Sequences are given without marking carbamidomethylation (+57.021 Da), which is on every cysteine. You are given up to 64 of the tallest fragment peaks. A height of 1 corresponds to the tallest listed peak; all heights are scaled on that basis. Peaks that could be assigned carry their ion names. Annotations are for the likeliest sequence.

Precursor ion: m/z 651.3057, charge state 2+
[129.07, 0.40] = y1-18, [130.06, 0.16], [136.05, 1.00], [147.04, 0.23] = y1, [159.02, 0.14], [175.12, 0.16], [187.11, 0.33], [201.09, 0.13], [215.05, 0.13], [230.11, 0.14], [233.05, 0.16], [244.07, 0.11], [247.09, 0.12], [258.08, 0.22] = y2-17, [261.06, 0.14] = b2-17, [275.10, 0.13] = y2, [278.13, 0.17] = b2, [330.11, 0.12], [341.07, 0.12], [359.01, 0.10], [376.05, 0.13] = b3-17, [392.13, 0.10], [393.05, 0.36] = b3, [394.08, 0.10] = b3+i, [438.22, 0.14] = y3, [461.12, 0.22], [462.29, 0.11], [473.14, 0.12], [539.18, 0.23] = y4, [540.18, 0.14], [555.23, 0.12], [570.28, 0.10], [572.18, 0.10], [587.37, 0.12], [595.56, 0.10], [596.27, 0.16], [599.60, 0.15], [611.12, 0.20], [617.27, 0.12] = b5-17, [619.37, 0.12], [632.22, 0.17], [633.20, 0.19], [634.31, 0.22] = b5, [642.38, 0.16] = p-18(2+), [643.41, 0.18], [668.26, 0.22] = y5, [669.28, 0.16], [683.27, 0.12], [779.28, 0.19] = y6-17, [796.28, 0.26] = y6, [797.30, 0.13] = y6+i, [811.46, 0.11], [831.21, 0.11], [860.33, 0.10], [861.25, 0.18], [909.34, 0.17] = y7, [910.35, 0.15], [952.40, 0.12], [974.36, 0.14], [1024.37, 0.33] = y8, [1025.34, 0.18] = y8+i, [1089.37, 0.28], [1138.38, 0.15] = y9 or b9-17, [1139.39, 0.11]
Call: YNDLQETYQK (prob. 99%)
Modified residues: none; Molecular formula: C57H84N14O21; Monoisotopic mass: 1300.5935 Da; Precursor mass error: +2.5 ppm; Intensity explained: 39%; Cleavages seen: 8 of 9; Source protein: Uncharacterized protein (A0A913WWD4); Position in protein: 2059-2068; Precursor neutral mass: 1300.597 Da; Residues whose order the peaks leave open: Y1-N2

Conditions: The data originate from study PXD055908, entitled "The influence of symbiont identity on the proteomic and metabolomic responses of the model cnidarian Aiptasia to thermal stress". The sample is from Exaiptasia diaphana. Conditions of this sample: material: host tissue fraction (symbionts removed). The proteins underwent trypsin digestion. MS instrument: Orbitrap Fusion Lumos | fragmentation: HCD. MS2 resolution: low (0.5 m/z tolerance).